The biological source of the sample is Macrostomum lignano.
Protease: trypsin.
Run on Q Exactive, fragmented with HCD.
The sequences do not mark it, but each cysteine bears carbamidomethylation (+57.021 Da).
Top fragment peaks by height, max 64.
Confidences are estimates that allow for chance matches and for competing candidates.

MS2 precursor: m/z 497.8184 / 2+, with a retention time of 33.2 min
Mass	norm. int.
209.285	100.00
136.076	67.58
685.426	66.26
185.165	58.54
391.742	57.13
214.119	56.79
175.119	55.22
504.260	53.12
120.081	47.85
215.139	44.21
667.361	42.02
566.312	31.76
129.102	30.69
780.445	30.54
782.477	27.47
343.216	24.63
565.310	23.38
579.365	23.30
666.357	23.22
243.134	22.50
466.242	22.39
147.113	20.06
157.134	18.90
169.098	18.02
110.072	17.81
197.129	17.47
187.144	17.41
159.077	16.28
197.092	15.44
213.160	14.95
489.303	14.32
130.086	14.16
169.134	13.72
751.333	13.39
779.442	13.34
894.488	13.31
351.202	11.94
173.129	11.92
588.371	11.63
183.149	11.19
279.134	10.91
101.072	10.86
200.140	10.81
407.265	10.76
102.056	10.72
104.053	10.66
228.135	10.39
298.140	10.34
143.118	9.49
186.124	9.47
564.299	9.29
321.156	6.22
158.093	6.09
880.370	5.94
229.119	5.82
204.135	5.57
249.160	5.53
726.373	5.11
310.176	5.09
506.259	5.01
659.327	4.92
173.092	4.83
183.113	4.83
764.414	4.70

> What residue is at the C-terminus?
Lysine, i.e. K.

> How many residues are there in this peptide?
9 residues.

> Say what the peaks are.
147.113 [y1], 489.303 [y4], 588.371 [y5], 685.426 [y6], 343.216 [y6(2+)], 782.477 [y7], 391.742 [y7(2+)], 213.160 [b2], 407.265 [b4], 129.102 [y1-H2O], 130.086 [y1-NH3], 185.165 [a2], 101.072 [imm Q]

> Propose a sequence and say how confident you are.
LVPPVIQTK
Est. probability: 99%
Probable second peptide in the scan: VNLTVGAYR/2 at m/z 496.78, with 175.119 [y1], 214.119 [b2], 466.242 [y4], 565.310 [y5], 666.357 [y6], 779.442 [y7]